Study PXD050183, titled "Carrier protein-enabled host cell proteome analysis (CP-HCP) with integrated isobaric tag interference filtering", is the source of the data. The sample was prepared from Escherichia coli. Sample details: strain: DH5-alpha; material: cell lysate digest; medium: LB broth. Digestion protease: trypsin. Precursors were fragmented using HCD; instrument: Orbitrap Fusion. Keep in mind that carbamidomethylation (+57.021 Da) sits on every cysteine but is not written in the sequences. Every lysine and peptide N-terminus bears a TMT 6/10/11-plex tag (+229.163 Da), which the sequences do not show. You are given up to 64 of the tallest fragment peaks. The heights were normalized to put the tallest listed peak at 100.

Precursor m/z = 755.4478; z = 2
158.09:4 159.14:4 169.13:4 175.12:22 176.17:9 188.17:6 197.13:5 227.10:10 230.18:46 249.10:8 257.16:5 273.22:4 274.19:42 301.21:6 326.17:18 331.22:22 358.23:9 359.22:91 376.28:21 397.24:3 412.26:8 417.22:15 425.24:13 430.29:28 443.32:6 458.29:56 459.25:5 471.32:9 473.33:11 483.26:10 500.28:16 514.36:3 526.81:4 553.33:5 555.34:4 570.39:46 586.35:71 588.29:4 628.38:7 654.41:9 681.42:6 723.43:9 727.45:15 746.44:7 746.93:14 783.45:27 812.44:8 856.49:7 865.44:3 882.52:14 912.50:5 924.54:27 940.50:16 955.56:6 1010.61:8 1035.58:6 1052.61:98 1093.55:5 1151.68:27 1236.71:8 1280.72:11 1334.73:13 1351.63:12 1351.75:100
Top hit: AGLDPEQPPK
Estimated probability: 99%
Modified residues: only the fixed ones | Molecular formula: C62[13C]8H114N14[15N]2O20 | Calculated mass: 1508.8604 Da | Mass error: +13.6 ppm | Explained intensity: 24% | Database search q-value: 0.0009 | Source protein: sn-glycerol-3-phosphate-binding periplasmic protein UgpB (ugpB, P0AG81) | Organism: Escherichia coli | Precursor neutral mass: 1508.881 Da | Order taken from the database: P5-E6
Ions assigned: {"376.28": "y1+ +K", "473.33": "y2+ +P", "570.39": "y3+ +P", "924.54": "y6+ +PEQ", "301.21": "b1+ +A", "358.23": "b2+ +G", "471.32": "b3+ +L", "586.35": "b4+ +D", "812.44": "b6+ +PE", "940.50": "b7+ +Q", "681.42": "y4-NH3+", "273.22": "a1+", "443.32": "a3+", "912.50": "a7+", "746.44": "precursor-H2O++", "746.93": "precursor-NH3++"}